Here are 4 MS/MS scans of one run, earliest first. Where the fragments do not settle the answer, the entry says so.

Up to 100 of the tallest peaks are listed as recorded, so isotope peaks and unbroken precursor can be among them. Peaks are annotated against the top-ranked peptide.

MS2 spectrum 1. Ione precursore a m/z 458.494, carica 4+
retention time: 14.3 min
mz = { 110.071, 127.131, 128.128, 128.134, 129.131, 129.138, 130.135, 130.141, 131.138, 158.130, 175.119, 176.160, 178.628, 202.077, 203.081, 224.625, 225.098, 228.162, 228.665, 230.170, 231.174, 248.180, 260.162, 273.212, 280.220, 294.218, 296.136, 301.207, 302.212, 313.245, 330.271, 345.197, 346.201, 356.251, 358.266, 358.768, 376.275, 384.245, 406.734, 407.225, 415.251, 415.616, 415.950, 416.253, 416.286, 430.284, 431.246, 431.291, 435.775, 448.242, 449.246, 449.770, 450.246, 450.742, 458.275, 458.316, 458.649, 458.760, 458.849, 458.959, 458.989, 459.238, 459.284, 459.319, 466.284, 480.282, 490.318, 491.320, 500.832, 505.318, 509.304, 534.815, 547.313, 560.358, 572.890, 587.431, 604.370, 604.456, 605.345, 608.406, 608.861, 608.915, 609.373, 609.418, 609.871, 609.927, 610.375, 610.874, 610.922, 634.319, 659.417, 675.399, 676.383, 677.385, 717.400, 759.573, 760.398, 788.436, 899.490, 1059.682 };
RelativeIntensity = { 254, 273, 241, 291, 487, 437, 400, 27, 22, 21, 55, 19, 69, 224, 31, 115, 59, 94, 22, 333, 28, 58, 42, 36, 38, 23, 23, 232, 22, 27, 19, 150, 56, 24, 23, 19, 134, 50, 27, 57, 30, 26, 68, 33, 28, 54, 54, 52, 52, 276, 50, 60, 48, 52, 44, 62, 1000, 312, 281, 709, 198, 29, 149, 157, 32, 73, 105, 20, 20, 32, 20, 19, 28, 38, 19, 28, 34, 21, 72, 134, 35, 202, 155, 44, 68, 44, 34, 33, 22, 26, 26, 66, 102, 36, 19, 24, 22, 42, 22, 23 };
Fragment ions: 376.275 y1, 490.318 y2, 605.345 y3, 676.383 y4, 407.225 y5²⁺, 450.742 y6²⁺, 301.207 b1, 448.242 b2, 547.313 b3, 358.266 y1-H2O, 634.319 y10-NH3²⁺, 384.245 b2-CH4SO, 273.212 a1, 296.136 int(SHA), 110.071 immonium H, 230.170 cleaved tag, 127.131 tag reporter, 128.128 tag reporter, 128.134 tag reporter, 129.131 tag reporter, 129.138 tag reporter, 130.135 tag reporter, 130.141 tag reporter, 131.138 tag reporter, 231.174 cleaved tag isotope, 302.212 b1 isotope, 449.246 b2 isotope, 491.320 y2 isotope, 677.385 y4 isotope
Plausible peptides:
1. [TMT6plex]-AM[Oxidation]VGNNVSHAN[Deamidated]NK[TMT6plex]	good, 95%

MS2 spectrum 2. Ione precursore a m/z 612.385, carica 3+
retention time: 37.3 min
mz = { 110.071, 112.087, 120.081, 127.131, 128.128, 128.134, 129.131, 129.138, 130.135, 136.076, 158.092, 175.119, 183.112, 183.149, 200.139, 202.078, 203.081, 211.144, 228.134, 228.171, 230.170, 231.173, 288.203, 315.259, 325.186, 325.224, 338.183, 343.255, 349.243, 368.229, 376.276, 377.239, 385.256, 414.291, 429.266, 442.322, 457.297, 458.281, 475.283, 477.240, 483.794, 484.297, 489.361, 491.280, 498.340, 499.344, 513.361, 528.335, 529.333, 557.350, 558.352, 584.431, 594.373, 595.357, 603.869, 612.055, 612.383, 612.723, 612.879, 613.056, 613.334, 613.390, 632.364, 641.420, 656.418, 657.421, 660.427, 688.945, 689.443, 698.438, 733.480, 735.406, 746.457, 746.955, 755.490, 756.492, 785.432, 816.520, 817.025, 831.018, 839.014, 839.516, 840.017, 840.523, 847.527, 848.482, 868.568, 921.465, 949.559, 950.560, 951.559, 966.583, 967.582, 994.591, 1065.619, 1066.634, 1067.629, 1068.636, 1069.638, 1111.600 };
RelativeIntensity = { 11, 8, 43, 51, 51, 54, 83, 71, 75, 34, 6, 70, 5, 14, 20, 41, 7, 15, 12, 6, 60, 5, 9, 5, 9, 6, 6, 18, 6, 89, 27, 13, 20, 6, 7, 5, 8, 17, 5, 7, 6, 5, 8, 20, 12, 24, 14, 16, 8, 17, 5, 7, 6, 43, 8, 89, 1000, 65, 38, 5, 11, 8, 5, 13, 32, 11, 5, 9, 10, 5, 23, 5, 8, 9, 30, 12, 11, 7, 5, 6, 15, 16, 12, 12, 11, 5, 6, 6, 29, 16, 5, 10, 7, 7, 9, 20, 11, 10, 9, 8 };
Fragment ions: 175.119 y1, 288.203 y2, 498.340 y4, 966.583 y8, 483.794 y8²⁺, 688.945 y12²⁺, 746.457 y13²⁺, 343.255 b1, 458.281 b2, 557.350 b3, 656.418 b4, 755.490 b5, 868.568 b6, 158.092 y1-NH3, 949.559 y8-NH3, 475.283 y8-NH3²⁺, 315.259 a1, 612.055 prec³⁺, 112.087 immonium R-NH3, 230.170 cleaved tag, 127.131 tag reporter, 128.128 tag reporter, 128.134 tag reporter, 129.131 tag reporter, 129.138 tag reporter, 130.135 tag reporter, 231.173 cleaved tag isotope, 484.297 y8²⁺ isotope, 558.352 b3 isotope, 657.421 b4 isotope, 689.443 y12²⁺ isotope, 746.955 y13²⁺ isotope, 756.492 b5 isotope, 950.560 y8-NH3 isotope, 951.559 y8-NH3 2nd isotope, 967.582 y8 isotope
Plausible peptides:
1. [TMT6plex]-LDVVVIPTNRPILR via the M+1 peak	good, 90%

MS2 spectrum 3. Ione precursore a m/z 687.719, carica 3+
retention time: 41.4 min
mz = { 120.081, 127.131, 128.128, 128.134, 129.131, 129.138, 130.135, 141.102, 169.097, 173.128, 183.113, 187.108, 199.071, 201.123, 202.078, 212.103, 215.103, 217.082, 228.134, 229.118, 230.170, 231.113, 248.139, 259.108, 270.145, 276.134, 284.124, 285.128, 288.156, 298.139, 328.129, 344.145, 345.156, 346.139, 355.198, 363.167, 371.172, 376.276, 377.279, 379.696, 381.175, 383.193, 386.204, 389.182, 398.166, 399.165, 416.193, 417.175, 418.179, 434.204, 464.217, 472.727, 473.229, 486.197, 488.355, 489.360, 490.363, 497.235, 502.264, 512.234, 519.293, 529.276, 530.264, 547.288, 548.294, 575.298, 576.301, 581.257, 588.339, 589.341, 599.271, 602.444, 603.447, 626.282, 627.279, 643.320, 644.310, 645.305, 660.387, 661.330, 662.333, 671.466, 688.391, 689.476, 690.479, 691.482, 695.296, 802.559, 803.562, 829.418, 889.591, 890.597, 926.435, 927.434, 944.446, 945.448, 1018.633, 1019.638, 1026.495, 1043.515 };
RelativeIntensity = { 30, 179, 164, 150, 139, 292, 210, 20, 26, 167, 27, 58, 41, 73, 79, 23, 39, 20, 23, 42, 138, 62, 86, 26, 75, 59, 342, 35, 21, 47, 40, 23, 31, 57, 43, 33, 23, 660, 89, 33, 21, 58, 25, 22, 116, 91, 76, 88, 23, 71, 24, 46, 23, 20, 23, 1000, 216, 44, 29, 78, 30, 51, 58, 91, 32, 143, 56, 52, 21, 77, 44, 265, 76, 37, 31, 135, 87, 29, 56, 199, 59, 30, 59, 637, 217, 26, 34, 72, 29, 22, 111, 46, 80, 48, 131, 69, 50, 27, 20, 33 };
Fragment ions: 376.276 y1, 489.360 y2, 602.444 y3, 689.476 y4, 802.559 y5, 889.591 y6, 1018.633 y7, 276.134 b2, 363.167 b3, 434.204 b4, 547.288 b5, 661.330 b6, 829.418 b8, 944.446 b9, 1043.515 b10, 671.466 y4-H2O, 259.108 b2-NH3, 345.156 b3-H2O, 346.139 b3-NH3, 416.193 b4-H2O, 417.175 b4-NH3, 529.276 b5-H2O, 530.264 b5-NH3, 643.320 b6-H2O, 644.310 b6-NH3, 926.435 b9-H2O, 1026.495 b10-NH3, 248.139 a2, 519.293 a5, 141.102 int(PA-CO), 169.097 int(PA), 173.128 int(SI-CO), 183.113 int(SI-H2O), 187.108 int(DV-CO), 199.071 int(ES-H2O), 201.123 int(SI), 212.103 int(NP), 215.103 int(DV), 217.082 int(ES), 228.134 int(IN), 229.118 int(VE), 270.145 int(SIS-H2O), 284.124 int(PAD), 288.156 int(SIS), 344.145 int(DVE), 383.193 int(PADV), 386.204 int(SAIN), 398.166 int(NPAD), 512.234 int(PADVE), 599.271 int(PADVES), 120.081 immonium F, 230.170 cleaved tag, 127.131 tag reporter, 128.128 tag reporter, 128.134 tag reporter, 129.131 tag reporter, 129.138 tag reporter, 130.135 tag reporter, 285.128 int(PAD) isotope, 377.279 y1 isotope, 418.179 b4-NH3 isotope, 490.363 y2 isotope, 548.294 b5 isotope, 603.447 y3 isotope, 662.333 b6 isotope, 690.479 y4 isotope, 691.482 y4 2nd isotope, 803.562 y5 isotope, 890.597 y6 isotope, 927.434 b9-H2O isotope, 945.448 b9 isotope, 1019.638 y7 isotope
Plausible peptides:
1. QFSAINPADVESISILK[TMT6plex]	firm, 99%

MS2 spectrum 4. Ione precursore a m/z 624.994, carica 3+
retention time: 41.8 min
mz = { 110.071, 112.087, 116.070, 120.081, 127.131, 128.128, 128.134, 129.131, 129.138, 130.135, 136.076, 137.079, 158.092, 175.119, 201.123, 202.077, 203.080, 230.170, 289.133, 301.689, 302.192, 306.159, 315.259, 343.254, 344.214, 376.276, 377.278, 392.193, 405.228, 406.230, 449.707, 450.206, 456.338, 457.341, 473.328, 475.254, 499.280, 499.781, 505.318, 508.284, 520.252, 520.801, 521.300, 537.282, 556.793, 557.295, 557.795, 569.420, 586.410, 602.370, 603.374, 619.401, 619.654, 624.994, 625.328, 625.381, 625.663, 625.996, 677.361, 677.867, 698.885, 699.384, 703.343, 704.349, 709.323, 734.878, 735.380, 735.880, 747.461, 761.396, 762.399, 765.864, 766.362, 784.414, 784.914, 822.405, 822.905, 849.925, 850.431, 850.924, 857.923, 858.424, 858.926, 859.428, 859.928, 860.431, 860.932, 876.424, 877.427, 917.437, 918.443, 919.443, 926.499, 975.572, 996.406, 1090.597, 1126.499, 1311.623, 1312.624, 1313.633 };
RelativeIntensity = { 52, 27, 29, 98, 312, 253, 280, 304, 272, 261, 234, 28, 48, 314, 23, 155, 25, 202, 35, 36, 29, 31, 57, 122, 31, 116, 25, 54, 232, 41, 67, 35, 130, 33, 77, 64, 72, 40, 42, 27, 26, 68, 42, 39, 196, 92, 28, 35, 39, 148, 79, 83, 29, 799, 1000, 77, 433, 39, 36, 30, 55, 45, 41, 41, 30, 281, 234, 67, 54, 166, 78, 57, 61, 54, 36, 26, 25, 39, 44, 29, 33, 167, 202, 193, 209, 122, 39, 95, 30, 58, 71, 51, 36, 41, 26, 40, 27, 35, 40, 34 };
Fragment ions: none made
Plausible peptides: no confident match

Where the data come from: Sampled organism(s): Chryseobacterium sp. P567. Experimental condition: strain: WX1; material: cells; time: 24 h; medium: doxycycline degradation medium. The digest was prepared with trypsin. Fragmentation was carried out by HCD, with Orbitrap Exploris 480 as the instrument.